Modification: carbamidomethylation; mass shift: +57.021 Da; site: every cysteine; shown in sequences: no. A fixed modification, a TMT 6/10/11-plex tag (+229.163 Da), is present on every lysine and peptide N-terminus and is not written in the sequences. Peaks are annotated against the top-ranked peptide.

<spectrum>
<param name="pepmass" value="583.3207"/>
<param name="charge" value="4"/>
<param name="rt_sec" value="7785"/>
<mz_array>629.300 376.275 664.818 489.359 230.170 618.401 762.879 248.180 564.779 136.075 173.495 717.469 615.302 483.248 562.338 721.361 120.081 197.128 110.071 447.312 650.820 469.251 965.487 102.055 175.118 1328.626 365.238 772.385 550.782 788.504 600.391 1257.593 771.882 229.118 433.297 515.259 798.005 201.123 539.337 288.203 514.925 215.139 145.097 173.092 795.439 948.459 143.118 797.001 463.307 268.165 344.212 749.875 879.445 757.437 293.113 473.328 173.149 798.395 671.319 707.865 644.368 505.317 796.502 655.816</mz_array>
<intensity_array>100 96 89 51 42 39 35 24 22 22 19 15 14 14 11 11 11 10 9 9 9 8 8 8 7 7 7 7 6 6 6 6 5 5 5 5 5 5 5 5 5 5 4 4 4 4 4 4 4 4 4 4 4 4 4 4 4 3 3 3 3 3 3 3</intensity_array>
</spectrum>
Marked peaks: 102.055 [Imm-E], 136.075 [Imm-Y], 145.097 [internal TA-CO], 173.092 [internal TA], 197.128 [internal IT-H2O], 201.123 [internal VE-CO], 215.139 [internal IT], 229.118 [internal VE], 230.170 [intact tag], 293.113 [internal YE], 376.275 [y1], 483.248 [b6++], 489.359 [y2], 564.779 [b7++], 600.391 [y3-H2O], 618.401 [y3], 629.300 [b8++], 655.816 [b9-H2O++], 664.818 [b9++], 717.469 [y4], 721.361 [b10++], 762.879 [b11-H2O++], 771.882 [b11++], 772.385 [b11++ iso1], 788.504 [y5], 798.395 [b12-H2O++], 948.459 [b6-NH3], 965.487 [b6], 1257.593 [b8], 1328.626 [b9]
What it could be:
#1 RTEEGYYEAITAVELK - 99%
Mods: only the fixed ones | Explained intensity: 74% | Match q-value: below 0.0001

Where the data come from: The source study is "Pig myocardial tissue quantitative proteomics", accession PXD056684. The sample originates from Sus scrofa domesticus. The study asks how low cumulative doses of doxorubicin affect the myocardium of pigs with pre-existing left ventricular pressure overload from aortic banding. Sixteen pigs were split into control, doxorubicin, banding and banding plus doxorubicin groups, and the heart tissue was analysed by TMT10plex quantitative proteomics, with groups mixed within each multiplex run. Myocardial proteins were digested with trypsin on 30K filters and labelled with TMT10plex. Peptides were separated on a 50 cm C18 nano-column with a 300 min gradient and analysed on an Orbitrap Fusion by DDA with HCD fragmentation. Sample details: strain: Large White; material: myocardial tissue. Digestion: trypsin. MS2 spectra: HCD, acquired on Orbitrap Fusion.